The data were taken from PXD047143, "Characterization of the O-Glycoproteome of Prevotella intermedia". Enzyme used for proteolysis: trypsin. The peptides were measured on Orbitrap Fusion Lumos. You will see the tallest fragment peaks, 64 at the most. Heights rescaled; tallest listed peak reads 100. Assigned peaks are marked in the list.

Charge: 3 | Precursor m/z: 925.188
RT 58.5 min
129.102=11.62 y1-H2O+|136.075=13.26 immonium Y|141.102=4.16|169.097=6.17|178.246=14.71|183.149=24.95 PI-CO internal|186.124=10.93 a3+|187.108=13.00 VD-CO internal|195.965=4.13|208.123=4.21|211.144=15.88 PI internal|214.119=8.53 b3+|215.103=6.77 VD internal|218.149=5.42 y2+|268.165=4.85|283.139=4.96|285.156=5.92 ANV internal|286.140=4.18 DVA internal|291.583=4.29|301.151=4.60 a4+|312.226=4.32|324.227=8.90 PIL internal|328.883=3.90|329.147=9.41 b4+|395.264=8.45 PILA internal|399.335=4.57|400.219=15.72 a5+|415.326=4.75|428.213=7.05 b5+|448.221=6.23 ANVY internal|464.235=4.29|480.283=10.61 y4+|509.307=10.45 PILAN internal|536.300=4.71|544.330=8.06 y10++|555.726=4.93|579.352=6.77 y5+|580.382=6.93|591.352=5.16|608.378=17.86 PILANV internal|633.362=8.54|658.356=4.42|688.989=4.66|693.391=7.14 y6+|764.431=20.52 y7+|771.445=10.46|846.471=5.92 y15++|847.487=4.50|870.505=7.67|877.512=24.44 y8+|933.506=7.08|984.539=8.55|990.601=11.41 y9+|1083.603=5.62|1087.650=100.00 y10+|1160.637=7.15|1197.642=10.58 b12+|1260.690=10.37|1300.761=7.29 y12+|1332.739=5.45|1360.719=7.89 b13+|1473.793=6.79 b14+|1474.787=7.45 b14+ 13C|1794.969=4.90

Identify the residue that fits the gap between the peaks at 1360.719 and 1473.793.
Here the gap is 113.074, a match for leucine or isoleucine (L/I) with its residue mass of 113.084.

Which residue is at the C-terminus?
K, lysine.

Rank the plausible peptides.
GGVDVAQTLKLDYINVPILANVYVAK
Probability correct: 0.99
Other contenders: nothing close